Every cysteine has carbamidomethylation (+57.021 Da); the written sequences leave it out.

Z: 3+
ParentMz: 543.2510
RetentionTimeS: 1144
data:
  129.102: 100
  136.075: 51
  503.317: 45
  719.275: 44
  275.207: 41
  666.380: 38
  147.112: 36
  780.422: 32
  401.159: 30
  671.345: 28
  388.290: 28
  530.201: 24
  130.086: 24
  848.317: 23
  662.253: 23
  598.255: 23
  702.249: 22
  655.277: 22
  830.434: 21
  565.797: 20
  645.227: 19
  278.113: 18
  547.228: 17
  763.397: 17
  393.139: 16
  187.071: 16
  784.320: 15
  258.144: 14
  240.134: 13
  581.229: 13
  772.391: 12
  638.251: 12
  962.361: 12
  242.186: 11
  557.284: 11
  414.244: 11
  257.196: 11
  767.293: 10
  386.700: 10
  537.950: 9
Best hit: (+43.01)-M(+15.99)RAEDGENYDIKK
ID confidence: confident, 99%
PTMs: carbamylation on the N-terminus and oxidation on M1 | Elemental formula: C66H106N20O26S | Monoisotopic mass: 1626.7308 Da | Precursor mass error: +0.2 ppm | Share of listed intensity explained: 80% | Backbone bonds with an ion: 9 of 12 | Protein: Tubulin-specific chaperone A (TBCA, O75347) | Residues: 40-52 | Protein's organism: Homo sapiens | Residues the ladder does not order: M1-E4
Marked peaks: y1-H2O (129.102), immonium Y (136.075), y4 (503.317), b6 (719.275), y2 (275.207), y5 (666.380), y1 (147.112), y6 (780.422), b3-NH3 (401.159), y3 (388.290), b4-NH3 (530.201), y1-NH3 (130.086), b7 (848.317), b5 (662.253), b5-CH4SO (598.255), b6-NH3 (702.249), b6-CH4SO (655.277), b5-NH3 (645.227), internal NY (278.113), b4 (547.228), y6-NH3 (763.397), internal NYD (393.139), internal GE (187.071), b7-CH4SO (784.320), b8 (962.361), internal IK (242.186), y2-H2O (257.196)

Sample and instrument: The sample analysed here came from Homo sapiens. The sample: clinical group: histologically normal; time: fetal; material: testis; extract: basic reversed-phase peptide fractionation; method: basic reversed-phase fractionation, LTQ Orbitrap Elite; fraction: 03. The digest was prepared with trypsin. Fragmentation mode: HCD.